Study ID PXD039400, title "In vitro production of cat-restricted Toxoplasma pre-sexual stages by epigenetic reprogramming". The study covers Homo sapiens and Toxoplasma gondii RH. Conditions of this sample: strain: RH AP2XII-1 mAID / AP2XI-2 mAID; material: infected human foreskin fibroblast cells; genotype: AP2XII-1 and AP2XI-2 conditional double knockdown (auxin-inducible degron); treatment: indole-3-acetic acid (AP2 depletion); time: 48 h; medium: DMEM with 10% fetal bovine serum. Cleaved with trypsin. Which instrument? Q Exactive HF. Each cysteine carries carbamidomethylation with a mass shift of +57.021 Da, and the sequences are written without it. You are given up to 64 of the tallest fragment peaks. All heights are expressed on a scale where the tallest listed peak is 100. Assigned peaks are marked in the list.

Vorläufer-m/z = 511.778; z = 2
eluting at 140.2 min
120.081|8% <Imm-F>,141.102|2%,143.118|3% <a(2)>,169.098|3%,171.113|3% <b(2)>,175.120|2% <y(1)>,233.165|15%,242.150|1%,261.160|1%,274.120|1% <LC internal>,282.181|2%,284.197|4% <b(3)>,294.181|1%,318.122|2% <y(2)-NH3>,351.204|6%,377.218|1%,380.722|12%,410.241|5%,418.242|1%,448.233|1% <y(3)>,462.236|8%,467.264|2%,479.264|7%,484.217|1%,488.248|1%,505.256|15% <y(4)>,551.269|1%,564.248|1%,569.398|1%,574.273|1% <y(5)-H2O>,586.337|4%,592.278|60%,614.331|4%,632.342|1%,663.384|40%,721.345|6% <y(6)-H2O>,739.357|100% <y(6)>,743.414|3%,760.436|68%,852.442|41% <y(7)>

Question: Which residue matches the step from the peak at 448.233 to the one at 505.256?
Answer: The observed gap, 57.023, agrees with the residue mass of glycine (G), 57.021.

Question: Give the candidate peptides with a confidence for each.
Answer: GLLFSGLCR, 99%
Another precursor seems to contribute: FIPALQGFK, charge 2, m/z 510.80; its peaks: b(2) 261.160, y(2) 294.181, y(3) 351.204, y(4) 479.264, y(6) 663.384, y(7) 760.436